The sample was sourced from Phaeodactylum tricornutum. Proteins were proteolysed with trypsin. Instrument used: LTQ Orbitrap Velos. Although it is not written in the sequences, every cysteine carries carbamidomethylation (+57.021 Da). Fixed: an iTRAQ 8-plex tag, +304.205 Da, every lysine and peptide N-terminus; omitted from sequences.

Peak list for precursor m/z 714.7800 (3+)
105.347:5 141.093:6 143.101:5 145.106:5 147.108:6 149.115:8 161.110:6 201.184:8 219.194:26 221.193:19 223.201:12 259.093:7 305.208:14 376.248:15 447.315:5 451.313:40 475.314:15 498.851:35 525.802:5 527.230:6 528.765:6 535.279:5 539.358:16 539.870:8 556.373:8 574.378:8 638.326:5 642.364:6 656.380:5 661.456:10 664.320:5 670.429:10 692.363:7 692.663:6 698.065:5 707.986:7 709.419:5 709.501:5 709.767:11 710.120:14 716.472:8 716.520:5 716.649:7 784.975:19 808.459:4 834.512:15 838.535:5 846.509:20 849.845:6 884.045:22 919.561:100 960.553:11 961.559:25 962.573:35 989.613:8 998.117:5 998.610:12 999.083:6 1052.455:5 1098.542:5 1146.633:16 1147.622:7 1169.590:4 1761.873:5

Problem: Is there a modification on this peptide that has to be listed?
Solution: No modification to report.

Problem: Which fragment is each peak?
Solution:
- 451.313: y1
- 498.851: y3^2
- 556.373: y4^2
- 784.975: y9^2
- 834.512: y10^2
- 884.045: y11^2
- 376.248: b1
- 475.314: b2
- 574.378: b3
- 1146.633: b9
- 846.509: b11^2
- 447.315: a2

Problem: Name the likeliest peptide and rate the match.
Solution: AVVGASLEDIKK (99%)

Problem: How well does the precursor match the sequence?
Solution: Since the calculated m/z is 714.7802, the error works out to -0.3 ppm.

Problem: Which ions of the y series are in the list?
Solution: y1, y3, y4, y9, y10 and y11.

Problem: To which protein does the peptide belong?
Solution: Large ribosomal subunit protein eL24-related N-terminal domain-containing protein (PHATRDRAFT_19152, B7FUP5), residues 83 to 94.

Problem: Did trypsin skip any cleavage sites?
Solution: 1, C-terminal to K11.